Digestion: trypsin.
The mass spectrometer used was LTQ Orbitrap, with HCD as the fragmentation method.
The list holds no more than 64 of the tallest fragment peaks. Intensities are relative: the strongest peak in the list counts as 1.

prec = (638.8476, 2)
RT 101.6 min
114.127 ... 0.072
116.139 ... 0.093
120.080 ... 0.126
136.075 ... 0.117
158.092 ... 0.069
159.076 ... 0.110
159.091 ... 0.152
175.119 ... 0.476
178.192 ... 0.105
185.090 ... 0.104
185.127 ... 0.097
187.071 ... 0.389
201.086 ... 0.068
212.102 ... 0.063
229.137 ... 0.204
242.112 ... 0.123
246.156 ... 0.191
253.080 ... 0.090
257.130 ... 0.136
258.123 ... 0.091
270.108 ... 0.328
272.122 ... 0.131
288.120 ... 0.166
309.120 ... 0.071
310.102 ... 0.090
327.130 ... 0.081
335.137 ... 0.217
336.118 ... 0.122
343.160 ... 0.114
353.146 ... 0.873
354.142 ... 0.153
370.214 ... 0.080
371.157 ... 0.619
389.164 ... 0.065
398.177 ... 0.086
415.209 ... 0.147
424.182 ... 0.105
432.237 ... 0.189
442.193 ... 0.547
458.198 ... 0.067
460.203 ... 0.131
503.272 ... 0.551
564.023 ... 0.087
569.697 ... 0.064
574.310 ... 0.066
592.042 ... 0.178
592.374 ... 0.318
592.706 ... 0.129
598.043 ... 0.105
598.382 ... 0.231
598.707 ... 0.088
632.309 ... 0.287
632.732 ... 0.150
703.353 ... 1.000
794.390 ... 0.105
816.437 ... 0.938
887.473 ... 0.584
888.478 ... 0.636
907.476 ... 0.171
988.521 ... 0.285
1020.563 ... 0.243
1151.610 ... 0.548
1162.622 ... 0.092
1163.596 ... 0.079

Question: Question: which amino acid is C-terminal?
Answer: Arginine, written R.

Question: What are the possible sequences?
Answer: [Dimethyl]-PMILGYWNVR
Posterior probability: 0.90

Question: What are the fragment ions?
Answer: imm(Y) 136.075 | y1-NH3 158.092 | imm(W) 159.091 | y1 175.119 | a2 229.137 | b2 257.130 | b3 370.214 | y4 574.310 | y6 794.390 | y7 907.476 | y8 1020.563 | y9 1151.610

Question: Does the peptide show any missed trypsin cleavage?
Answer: It has none.

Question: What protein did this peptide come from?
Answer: Glutathione S-transferase Mu 1 (Gstm1, P10649), residues 2 to 11.